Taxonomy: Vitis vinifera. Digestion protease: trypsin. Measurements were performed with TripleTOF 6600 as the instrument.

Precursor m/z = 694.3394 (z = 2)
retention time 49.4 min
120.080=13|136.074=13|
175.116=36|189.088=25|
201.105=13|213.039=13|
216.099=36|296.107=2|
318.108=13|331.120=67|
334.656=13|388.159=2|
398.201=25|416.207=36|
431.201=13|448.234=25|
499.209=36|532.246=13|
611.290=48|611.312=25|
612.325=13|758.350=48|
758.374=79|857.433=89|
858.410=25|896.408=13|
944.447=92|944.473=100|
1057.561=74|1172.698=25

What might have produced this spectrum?
SGADLSVFYLC[+57.0215]R, probability 99%

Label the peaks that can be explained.
immonium F = 120.080, immonium Y = 136.074, y_1 = 175.116, b_3 = 216.099, b_4 = 331.120, y_3-NH3 = 431.201, y_3 = 448.234, y_4 = 611.290, y_5 = 758.374, y_6 = 857.433, y_7 = 944.473, y_8 = 1057.561

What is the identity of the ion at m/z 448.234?
The ion observed at m/z 448.234 is y_3. It represents the last 3 residues (LCR), charge 1+.